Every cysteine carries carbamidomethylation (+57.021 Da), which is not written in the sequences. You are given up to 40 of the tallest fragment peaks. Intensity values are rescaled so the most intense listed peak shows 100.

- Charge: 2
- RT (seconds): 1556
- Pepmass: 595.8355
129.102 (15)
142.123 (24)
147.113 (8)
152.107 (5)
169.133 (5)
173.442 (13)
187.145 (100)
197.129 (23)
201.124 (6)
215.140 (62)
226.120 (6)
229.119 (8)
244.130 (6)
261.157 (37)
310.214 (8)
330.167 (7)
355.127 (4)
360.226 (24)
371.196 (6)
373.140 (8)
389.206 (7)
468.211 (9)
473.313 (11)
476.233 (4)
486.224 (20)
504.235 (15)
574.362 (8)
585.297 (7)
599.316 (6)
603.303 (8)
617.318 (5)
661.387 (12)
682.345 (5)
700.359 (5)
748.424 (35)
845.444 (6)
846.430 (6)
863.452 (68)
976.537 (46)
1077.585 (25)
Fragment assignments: 187.145 [a2], 863.452 [y8], 215.140 [b2], 976.537 [y9], 261.157 [y2], 748.424 [y7], 1077.585 [y10], 360.226 [y3], 197.129 [b2-18], 129.102 [y1-18], 661.387 [y6], 473.313 [y4], 574.362 [y5], 147.113 [y1], 229.119 [int ID], 310.214 [b3-18], 330.167 [int TID], 389.206 [int SSTL], 846.430 [y8-17], 244.130 [y2-17], 845.444 [y8-18], 201.124 [int ID-28], 617.318 [b6], 700.359 [b7-18]
Possible identities:
- ITIDSSTLVNK [99%]
Formula: C51H91N13O19 | Matched intensity: 79% | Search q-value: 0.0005 | Protein: 1-deoxy-D-xylulose 5-phosphate reductoisomerase (dxr, Q8R622) | Location: 206-216 | Measured neutral mass: 1189.656 Da | Residues the ladder does not order: none

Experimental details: The sample derives from Fusobacterium nucleatum subsp. nucleatum ATCC 23726. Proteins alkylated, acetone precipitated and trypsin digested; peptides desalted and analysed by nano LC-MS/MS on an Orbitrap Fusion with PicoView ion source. Sample details: strain: ATCC 23726. Proteolytic enzyme: trypsin. Peptides were fragmented with HCD and the spectra were recorded on Orbitrap Fusion.